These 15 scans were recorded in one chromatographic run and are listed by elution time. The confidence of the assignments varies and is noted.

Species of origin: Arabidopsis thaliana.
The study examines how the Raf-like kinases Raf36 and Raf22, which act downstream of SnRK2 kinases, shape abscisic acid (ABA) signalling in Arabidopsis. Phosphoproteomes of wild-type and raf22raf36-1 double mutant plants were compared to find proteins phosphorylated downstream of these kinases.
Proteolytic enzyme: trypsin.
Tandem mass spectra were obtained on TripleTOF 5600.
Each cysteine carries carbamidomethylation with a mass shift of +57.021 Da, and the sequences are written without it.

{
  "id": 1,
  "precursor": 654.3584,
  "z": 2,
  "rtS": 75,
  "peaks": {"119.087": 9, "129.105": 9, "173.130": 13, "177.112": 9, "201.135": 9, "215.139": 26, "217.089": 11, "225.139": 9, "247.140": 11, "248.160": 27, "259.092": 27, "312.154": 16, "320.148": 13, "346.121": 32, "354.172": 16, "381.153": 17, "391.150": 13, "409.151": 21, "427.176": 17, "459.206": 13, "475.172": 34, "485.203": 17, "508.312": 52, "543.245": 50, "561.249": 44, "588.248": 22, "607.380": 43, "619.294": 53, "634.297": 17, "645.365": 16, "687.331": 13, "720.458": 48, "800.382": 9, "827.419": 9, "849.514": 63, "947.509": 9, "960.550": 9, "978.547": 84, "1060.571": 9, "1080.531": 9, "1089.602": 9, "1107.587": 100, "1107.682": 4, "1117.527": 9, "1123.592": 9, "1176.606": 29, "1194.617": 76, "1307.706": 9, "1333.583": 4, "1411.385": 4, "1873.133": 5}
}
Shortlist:
* ISEEEIVFLTK - 0.99
PTMs: none; Precursor mass error: +0.2 ppm; Precursor neutral mass: 1306.702 Da
Peak assignments: {"173.130": "a2", "215.139": "internal LT", "248.160": "y2", "259.092": "internal EE", "312.154": "b3-H2O", "346.121": "internal SEE", "459.206": "b4", "508.312": "y4", "588.248": "b5", "607.380": "y5", "720.458": "y6", "849.514": "y7", "978.547": "y8", "1107.587": "y9", "1176.606": "y10-H2O", "1194.617": "y10", "1307.706": "parent"}

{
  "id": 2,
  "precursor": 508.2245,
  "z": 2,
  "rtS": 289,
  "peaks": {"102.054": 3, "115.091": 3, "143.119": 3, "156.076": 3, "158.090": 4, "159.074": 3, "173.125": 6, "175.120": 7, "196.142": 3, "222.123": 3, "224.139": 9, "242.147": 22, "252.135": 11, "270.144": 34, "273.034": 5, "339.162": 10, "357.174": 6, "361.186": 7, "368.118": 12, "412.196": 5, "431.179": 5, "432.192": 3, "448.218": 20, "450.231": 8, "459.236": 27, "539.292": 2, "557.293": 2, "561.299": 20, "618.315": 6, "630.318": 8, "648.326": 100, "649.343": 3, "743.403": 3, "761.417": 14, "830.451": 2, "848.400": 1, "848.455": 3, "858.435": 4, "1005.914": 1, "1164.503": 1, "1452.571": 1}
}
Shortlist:
* S[Phospho]SISLSGER - 0.90
* SS[Phospho]ISLSGER - 0.10
The fragments leave the site open.
PTMs: phosphorylation on S1; Precursor mass error: -3.8 ppm; Precursor neutral mass: 1014.434 Da
Peak assignments for the leading candidate: {"102.054": "Imm-E", "158.090": "y1-NH3", "175.120": "y1", "270.144": "b3-H3PO4", "357.174": "b4-H3PO4", "361.186": "y3", "368.118": "b3", "448.218": "y4", "459.236": "parent-H3PO4²⁺", "557.293": "b6-H3PO4", "561.299": "y5", "630.318": "y6-H2O", "648.326": "y6", "743.403": "y7-H2O", "761.417": "y7", "830.451": "y8-H2O", "848.455": "y8"}

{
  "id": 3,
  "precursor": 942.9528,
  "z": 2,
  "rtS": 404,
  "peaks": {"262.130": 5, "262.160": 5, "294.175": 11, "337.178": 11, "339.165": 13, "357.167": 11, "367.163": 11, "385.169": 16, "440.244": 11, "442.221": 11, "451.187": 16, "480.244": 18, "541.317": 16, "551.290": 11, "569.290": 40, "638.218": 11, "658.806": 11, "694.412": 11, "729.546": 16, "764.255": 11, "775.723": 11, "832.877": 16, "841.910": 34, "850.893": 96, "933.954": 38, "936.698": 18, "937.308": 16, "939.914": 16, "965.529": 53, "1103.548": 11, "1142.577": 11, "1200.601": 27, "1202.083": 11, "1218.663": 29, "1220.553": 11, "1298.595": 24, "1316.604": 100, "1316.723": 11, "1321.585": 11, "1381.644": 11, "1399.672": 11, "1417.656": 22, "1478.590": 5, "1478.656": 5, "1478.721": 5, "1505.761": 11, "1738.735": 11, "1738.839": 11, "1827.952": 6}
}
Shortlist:
* IAPDATPSS[Phospho]PSSSLSLFK - 0.80
* IAPDATPS[Phospho]SPSSSLSLFK - 0.10
The fragments leave the site open.
Precursor neutral mass: 1883.891 Da
Peak assignments for the leading candidate: {"294.175": "y2", "385.169": "internal PDAT", "551.290": "b6-H2O", "569.290": "b6", "658.806": "y12²⁺", "694.412": "y6", "850.893": "y16²⁺", "933.954": "parent-H2O²⁺", "965.529": "y9", "1298.595": "y12-H2O", "1316.604": "y12", "1399.672": "y13-H2O", "1417.656": "y13", "1478.656": "b15", "1505.761": "y15-H3PO4"}

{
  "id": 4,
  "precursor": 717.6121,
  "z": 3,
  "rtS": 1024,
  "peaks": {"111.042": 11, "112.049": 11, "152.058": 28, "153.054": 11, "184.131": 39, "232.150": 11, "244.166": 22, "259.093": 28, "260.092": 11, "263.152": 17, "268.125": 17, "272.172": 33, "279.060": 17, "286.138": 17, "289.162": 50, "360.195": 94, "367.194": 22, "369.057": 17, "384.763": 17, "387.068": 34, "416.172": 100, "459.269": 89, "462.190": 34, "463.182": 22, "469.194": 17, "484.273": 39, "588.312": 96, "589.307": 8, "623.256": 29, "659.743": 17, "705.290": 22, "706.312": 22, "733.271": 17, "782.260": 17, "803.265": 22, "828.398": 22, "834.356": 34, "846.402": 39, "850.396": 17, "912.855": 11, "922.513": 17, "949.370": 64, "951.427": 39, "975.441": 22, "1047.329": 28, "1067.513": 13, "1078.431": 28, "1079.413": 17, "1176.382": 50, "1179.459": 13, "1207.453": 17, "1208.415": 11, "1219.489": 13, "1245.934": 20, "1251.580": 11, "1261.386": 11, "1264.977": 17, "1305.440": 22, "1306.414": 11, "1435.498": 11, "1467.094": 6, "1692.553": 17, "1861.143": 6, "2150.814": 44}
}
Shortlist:
* S[Phospho]NRYSDEDEEEEEVAGGR - 0.80
* SNRYS[Phospho]DEDEEEEEVAGGR - 0.20
The fragments leave the site open.
Precursor neutral mass: 2149.814 Da
Peak assignments for the leading candidate: {"259.093": "internal EE", "289.162": "y3", "360.195": "y4", "459.269": "y5", "588.312": "y6", "705.290": "b6-H3PO4", "733.271": "b12-H3PO4²⁺", "782.260": "b12²⁺", "803.265": "b6", "828.398": "y8-H2O", "846.402": "y8", "949.370": "b8-H3PO4", "975.441": "y9", "1047.329": "b8", "1176.382": "b9", "1207.453": "b10-H3PO4", "1219.489": "y11", "1305.440": "b10", "1692.553": "b13", "2150.814": "parent"}

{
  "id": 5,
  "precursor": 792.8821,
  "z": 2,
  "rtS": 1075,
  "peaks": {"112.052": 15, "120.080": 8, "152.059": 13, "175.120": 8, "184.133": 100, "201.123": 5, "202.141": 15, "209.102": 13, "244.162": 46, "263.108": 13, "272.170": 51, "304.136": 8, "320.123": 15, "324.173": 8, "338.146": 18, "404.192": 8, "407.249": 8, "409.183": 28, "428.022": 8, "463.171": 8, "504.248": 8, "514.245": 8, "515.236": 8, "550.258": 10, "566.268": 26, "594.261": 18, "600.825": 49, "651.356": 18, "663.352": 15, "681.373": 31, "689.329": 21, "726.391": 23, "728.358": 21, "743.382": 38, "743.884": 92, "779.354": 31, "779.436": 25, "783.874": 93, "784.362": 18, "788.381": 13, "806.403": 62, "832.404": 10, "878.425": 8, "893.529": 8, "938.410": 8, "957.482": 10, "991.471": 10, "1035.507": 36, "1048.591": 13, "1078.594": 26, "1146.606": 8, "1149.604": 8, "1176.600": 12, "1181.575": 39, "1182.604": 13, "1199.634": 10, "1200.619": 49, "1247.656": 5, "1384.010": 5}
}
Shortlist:
* EAHAGQLVPVGSS[Phospho]PR - 0.90
* EAHAGQLVPVGS[Phospho]SPR - 0.05
The fragments leave the site open.
PTMs: phosphorylation on S13; Precursor mass error: +2.5 ppm; Precursor neutral mass: 1583.750 Da
Peak assignments for the leading candidate: {"175.120": "y1", "209.102": "internal AH", "272.170": "y2", "338.146": "b3", "409.183": "b4", "566.268": "a6", "594.261": "b6", "681.373": "y7-H3PO4", "689.329": "b7-H2O", "728.358": "y14²⁺", "743.884": "parent-H3PO4²⁺", "779.354": "y7", "783.874": "parent-H2O²⁺", "784.362": "parent-NH3²⁺", "806.403": "b8", "878.425": "y8", "893.529": "y9-H3PO4", "1078.594": "y11-H3PO4", "1146.606": "b12", "1176.600": "y11"}

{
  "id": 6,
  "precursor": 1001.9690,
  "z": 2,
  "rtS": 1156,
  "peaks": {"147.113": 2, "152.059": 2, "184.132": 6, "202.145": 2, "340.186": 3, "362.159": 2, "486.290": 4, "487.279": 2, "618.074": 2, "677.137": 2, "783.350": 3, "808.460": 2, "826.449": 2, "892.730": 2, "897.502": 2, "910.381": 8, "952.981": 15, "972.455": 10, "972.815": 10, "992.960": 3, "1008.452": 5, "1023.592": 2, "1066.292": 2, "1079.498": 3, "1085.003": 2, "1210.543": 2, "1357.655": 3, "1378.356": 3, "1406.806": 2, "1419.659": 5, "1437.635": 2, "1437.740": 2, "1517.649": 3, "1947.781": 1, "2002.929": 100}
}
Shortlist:
* SHHHFHVGS[Phospho]APSGVPLEK - 0.85
* SHHHFHVGSAPS[Phospho]GVPLEK - 0.05
The fragments leave the site open.
PTMs: phosphorylation on S9; Precursor mass error: +1.2 ppm; Precursor neutral mass: 2001.923 Da
Peak assignments for the leading candidate: {"147.113": "y1", "340.186": "internal PLE", "362.159": "b3", "486.290": "y4", "783.350": "b6", "808.460": "y8-H2O", "897.502": "y9", "952.981": "parent-H3PO4²⁺", "992.960": "parent-H2O²⁺", "1008.452": "b9-H3PO4", "1079.498": "b10-H3PO4", "1357.655": "y13", "1419.659": "b14-H3PO4", "1517.649": "b14", "2002.929": "parent"}

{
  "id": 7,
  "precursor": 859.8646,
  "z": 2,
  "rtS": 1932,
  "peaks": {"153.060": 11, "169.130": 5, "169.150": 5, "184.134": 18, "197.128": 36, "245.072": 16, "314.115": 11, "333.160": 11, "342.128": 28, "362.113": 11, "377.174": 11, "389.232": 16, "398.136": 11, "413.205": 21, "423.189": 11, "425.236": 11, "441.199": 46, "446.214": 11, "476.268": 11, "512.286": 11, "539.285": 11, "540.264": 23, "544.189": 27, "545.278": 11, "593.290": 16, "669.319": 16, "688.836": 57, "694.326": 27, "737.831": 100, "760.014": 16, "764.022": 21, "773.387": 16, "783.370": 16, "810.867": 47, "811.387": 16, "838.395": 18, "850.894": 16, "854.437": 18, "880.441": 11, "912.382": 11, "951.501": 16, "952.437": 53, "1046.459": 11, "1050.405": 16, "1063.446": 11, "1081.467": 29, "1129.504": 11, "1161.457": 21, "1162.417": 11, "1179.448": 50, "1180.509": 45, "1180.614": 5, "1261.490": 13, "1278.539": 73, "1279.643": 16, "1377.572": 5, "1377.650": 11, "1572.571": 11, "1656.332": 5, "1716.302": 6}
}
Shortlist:
* DEPVVENGSTFSET[Phospho]K - 0.85
* DEPVVENGSTFS[Phospho]ETK - 0.15
The fragments leave the site open.
PTMs: phosphorylation on T14; Precursor mass error: +3.6 ppm; Precursor neutral mass: 1717.715 Da
Peak assignments for the leading candidate: {"197.128": "internal PV", "342.128": "b3", "423.189": "b4-H2O", "425.236": "internal EPVV", "441.199": "b4", "540.264": "b5", "593.290": "y5-H3PO4", "669.319": "b6", "688.836": "y13-H3PO4²⁺", "737.831": "y13²⁺", "810.867": "parent-H3PO4²⁺", "838.395": "y8-H3PO4", "952.437": "y9-H3PO4", "1050.405": "y9", "1081.467": "y10-H3PO4", "1161.457": "y10-H2O", "1162.417": "y10-NH3", "1179.448": "y10", "1261.490": "y11-NH3", "1278.539": "y11", "1377.572": "y12"}

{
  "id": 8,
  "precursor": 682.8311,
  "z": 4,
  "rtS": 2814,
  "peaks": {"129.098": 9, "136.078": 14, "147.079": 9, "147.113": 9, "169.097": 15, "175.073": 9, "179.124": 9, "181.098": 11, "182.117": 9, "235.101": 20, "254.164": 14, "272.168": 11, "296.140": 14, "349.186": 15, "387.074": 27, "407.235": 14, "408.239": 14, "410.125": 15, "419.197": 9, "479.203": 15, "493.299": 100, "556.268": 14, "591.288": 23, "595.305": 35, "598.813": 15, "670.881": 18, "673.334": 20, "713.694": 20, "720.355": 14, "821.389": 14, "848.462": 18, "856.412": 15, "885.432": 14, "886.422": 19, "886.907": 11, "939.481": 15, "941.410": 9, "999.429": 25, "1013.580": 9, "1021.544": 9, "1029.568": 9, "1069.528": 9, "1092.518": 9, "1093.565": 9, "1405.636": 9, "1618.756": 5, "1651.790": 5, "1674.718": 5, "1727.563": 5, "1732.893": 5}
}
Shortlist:
* RPRT[Phospho]PPATPGIVDYQNPDHELM[Oxidation]K - 0.85
* RPRTPPAT[Phospho]PGIVDYQNPDHELM[Oxidation]K - 0.05
The fragments leave the site open.
PTMs: phosphorylation on T4 and oxidation on M22; Precursor mass error: +4.1 ppm; Precursor neutral mass: 2727.295 Da
Peak assignments for the leading candidate: {"136.078": "Imm-Y", "147.113": "y1", "254.164": "b2", "296.140": "b4²⁺", "407.235": "y3", "493.299": "b4-H3PO4", "556.268": "b10²⁺", "591.288": "b4", "670.881": "b13-H3PO4²⁺", "673.334": "y5", "856.412": "b7", "886.422": "y15²⁺", "1013.580": "b10-H3PO4", "1069.528": "y19²⁺"}

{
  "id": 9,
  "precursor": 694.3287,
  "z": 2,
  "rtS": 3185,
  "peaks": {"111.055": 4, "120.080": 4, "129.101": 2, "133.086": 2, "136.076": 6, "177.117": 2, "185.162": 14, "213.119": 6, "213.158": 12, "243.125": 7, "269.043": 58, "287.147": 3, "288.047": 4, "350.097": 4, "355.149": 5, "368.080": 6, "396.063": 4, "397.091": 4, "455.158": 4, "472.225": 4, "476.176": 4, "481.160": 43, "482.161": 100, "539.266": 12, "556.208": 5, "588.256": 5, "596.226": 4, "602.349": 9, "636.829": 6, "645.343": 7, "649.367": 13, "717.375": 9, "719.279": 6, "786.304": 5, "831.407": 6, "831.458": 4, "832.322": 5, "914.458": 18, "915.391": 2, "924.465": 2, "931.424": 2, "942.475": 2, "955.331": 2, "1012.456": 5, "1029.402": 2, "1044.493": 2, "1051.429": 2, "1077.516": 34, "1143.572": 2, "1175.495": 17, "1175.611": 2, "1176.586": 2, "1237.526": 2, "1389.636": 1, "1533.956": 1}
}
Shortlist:
* LVYT[Phospho]NDGGEIVK - 0.99
PTMs: phosphorylation on T4; Precursor mass error: -0.3 ppm; Precursor neutral mass: 1386.643 Da
Peak assignments: {"129.101": "y1-H2O", "136.076": "Imm-Y", "185.162": "a2", "213.158": "b2", "539.266": "y10-H3PO4²⁺", "588.256": "y10²⁺", "602.349": "y6", "645.343": "parent-H3PO4²⁺", "717.375": "y7", "786.304": "b6", "831.407": "y8", "914.458": "y9-H3PO4", "931.424": "b9-H3PO4", "1029.402": "b9", "1044.493": "b10-H3PO4", "1077.516": "y10-H3PO4", "1143.572": "b11-H3PO4", "1175.495": "y10", "1176.586": "y11-H3PO4"}

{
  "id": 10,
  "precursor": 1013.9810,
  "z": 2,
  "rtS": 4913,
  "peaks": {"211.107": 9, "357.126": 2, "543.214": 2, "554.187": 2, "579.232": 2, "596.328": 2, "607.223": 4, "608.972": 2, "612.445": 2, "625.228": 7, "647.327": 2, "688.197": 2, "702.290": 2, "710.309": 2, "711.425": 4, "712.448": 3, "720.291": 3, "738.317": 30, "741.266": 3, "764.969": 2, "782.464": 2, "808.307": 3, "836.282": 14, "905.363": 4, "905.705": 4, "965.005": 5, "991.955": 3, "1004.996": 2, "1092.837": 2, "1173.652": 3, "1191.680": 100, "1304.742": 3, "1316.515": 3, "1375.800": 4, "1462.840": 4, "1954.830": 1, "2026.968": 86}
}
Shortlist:
* S[Phospho]YSM[Oxidation]SALPPNTAPVTGPIK - 0.65
* SYS[Phospho]M[Oxidation]SALPPNTAPVTGPIK - 0.15
* SYSM[Oxidation]S[Phospho]ALPPNTAPVTGPIK - 0.05
The fragments leave the site open.
Precursor neutral mass: 2025.947 Da
Peak assignments for the leading candidate: {"554.187": "b5-H3PO4", "596.328": "y12²⁺", "625.228": "b6-H3PO4", "711.425": "y7", "738.317": "b7-H3PO4", "782.464": "y8", "836.282": "b7", "965.005": "parent-H3PO4²⁺", "1004.996": "parent-H2O²⁺", "1173.652": "y12-H2O", "1191.680": "y12", "1304.742": "y13", "1316.515": "b12", "1375.800": "y14", "1462.840": "y15"}

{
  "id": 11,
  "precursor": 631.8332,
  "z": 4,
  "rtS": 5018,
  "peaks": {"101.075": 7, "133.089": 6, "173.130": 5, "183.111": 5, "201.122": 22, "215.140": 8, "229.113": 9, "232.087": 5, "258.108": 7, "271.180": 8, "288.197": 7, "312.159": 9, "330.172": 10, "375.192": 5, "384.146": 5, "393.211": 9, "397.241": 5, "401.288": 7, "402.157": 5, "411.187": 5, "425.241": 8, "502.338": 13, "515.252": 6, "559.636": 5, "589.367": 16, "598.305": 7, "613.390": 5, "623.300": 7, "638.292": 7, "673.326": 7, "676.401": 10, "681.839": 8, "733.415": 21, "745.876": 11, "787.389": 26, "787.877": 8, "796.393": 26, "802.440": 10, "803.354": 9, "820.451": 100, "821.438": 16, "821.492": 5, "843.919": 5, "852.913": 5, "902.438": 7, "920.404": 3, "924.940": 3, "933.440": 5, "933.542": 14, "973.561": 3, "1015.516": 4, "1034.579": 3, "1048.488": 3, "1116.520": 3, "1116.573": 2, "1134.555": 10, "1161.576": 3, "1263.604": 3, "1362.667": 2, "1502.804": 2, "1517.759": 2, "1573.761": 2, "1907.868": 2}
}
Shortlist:
* DITLSSVHHDGTVQTISGSSTILR - 0.90
PTMs: none; Precursor mass error: +4.3 ppm; Precursor neutral mass: 2523.304 Da
Peak assignments: {"201.122": "a2", "215.140": "internal IT", "271.180": "y2-NH3", "312.159": "b3-H2O", "330.172": "b3", "401.288": "y3", "425.241": "b4-H2O", "502.338": "y4", "589.367": "y5", "623.300": "b12-H2O²⁺", "676.401": "y6", "681.839": "b13²⁺", "733.415": "y7", "745.876": "b14²⁺", "787.389": "b15-H2O²⁺", "787.877": "b15-NH3²⁺", "796.393": "b15²⁺", "802.440": "y8-H2O", "820.451": "y8", "843.919": "b16-H2O²⁺", "933.542": "y9", "1034.579": "y10", "1263.604": "b12", "1362.667": "b13", "1517.759": "y15-NH3", "1573.761": "b15-H2O"}

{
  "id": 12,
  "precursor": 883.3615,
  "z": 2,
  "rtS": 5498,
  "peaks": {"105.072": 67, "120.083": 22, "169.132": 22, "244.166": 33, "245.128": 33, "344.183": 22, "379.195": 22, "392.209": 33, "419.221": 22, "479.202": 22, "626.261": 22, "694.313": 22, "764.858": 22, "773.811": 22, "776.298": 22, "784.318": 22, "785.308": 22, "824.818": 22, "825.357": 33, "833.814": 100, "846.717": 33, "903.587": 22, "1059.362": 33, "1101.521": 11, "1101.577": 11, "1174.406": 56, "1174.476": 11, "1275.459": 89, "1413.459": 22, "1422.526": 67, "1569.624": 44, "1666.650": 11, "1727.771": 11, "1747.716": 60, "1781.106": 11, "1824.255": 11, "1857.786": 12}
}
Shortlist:
* VPFFTDDEESSST[Phospho]PK - 0.35
* VPFFTDDEESS[Phospho]STPK - 0.20
* VPFFTDDEES[Phospho]SSTPK - 0.20
* VPFFTDDEESSS[Phospho]TPK - 0.15
The fragments leave the site open.
Precursor neutral mass: 1764.708 Da
Peak assignments for the leading candidate: {"120.083": "Imm-F", "169.132": "a2", "244.166": "y2", "245.128": "internal PF", "776.298": "y13-H2O²⁺", "785.308": "y13²⁺", "824.818": "y14-H2O²⁺", "833.814": "y14²⁺", "1174.406": "y10", "1275.459": "y11", "1422.526": "y12", "1569.624": "y13", "1666.650": "y14"}

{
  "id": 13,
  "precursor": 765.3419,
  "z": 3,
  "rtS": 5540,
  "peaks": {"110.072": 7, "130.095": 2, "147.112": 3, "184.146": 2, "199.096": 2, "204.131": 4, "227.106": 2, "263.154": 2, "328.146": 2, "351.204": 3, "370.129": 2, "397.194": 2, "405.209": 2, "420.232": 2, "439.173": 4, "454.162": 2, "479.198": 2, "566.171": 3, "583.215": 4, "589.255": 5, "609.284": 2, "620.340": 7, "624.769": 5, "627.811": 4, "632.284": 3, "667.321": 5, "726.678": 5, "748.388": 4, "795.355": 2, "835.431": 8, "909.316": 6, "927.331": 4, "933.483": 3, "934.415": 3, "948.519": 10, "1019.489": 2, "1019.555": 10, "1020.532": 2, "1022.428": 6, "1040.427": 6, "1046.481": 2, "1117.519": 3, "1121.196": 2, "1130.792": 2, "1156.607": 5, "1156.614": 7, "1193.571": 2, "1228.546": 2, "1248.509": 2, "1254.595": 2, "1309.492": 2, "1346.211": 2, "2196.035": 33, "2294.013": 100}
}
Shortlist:
* NDSHEENTIHALSQS[Phospho]ISFGK - 0.50
* NDSHEENTIHALSQSIS[Phospho]FGK - 0.45
The fragments leave the site open.
Precursor neutral mass: 2293.004 Da
Peak assignments for the leading candidate: {"110.072": "Imm-H", "147.112": "y1", "204.131": "y2", "351.204": "y3", "405.209": "internal ISFG", "420.232": "y4-H2O", "454.162": "b4", "566.171": "b5-NH3", "583.215": "b5", "589.255": "b10²⁺", "620.340": "y6-H3PO4", "624.769": "b11²⁺", "748.388": "y7-H3PO4", "835.431": "y8-H3PO4", "909.316": "b8-H2O", "927.331": "b8", "948.519": "y9-H3PO4", "1019.555": "y10-H3PO4", "1022.428": "b9-H2O", "1040.427": "b9", "1046.481": "y9", "1117.519": "y10", "1156.614": "y11-H3PO4", "1248.509": "b11", "1254.595": "y11"}

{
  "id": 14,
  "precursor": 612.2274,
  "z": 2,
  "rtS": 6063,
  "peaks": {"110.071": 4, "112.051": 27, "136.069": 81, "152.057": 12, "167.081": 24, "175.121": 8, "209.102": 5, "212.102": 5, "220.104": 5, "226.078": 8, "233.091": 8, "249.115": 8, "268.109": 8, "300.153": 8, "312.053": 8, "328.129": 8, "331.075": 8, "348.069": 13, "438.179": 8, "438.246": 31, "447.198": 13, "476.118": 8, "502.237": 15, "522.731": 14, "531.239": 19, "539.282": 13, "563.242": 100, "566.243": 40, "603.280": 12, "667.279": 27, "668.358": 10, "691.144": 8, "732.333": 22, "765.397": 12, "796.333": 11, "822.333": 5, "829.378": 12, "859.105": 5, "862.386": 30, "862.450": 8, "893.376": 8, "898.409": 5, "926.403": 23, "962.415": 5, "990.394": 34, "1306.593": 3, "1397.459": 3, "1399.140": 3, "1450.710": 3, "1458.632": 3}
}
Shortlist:
* YS[Phospho]PETPM[Oxidation]M[Oxidation]R - 0.99
PTMs: phosphorylation on S2, oxidation on M7 and oxidation on M8; Precursor mass error: +0.2 ppm; Precursor neutral mass: 1222.440 Da
Peak assignments: {"175.121": "y1", "233.091": "b2-H3PO4", "331.075": "b2", "447.198": "y7²⁺", "563.242": "parent-H3PO4²⁺", "566.243": "y4", "667.279": "y5", "732.333": "y6-CH4SO", "796.333": "y6", "893.376": "y7", "962.415": "y8-H3PO4"}

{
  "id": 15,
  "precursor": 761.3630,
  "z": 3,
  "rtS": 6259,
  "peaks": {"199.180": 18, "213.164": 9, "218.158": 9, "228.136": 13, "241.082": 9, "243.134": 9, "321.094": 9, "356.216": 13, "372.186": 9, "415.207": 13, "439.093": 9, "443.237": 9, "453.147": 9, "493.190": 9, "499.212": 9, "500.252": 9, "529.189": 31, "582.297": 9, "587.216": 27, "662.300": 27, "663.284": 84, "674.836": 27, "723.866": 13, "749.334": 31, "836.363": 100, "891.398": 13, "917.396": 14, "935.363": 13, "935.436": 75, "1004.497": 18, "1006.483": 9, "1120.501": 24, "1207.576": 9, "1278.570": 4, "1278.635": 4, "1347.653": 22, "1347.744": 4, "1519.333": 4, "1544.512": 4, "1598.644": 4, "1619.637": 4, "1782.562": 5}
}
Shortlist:
* LIEEEAYGVASNAVSSDDDGIK - 0.90
PTMs: none; Precursor mass error: +3.2 ppm; Precursor neutral mass: 2281.067 Da
Peak assignments: {"199.180": "a2", "228.136": "internal GVA", "243.134": "internal IE", "356.216": "b3", "372.186": "internal VASN", "662.300": "y6", "749.334": "y7", "836.363": "y8", "935.436": "y9", "1004.497": "b9", "1006.483": "y10", "1120.501": "y11", "1278.570": "y13", "1347.653": "b13"}